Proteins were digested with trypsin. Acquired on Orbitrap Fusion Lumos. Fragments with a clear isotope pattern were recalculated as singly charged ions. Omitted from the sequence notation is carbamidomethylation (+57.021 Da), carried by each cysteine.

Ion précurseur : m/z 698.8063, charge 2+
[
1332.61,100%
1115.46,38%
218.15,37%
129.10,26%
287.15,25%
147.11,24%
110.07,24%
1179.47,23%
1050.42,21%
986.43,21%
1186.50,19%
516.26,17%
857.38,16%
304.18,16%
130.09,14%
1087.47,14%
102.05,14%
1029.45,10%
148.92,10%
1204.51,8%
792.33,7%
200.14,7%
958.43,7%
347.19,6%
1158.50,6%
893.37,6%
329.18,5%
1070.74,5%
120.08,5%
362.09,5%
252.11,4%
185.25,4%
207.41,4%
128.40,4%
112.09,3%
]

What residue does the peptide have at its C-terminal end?
K, that is, lysine.

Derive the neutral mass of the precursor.
It is 1395.598 Da, since (m/z − 1.00728) × 2 gives that value.

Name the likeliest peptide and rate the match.
FRPDM[Oxidation]EEEEAK
Estimated probability: 0.99

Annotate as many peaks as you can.
102.05 = Imm-E, 112.09 = Imm-R-NH3, 120.08 = Imm-F, 129.10 = y(1)-H2O, 130.09 = y(1)-NH3, 147.11 = y(1), 200.14 = y(2)-H2O, 218.15 = y(2), 287.15 = b(2)-NH3, 304.18 = b(2), 329.18 = y(3)-H2O, 347.19 = y(3), 516.26 = b(4), 792.33 = b(6), 857.38 = b(7)-CH4SO, 986.43 = b(8)-CH4SO, 1050.42 = b(8), 1115.46 = b(9)-CH4SO, 1179.47 = b(9), 1186.50 = b(10)-CH4SO

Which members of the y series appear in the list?
y1, y2 and y3.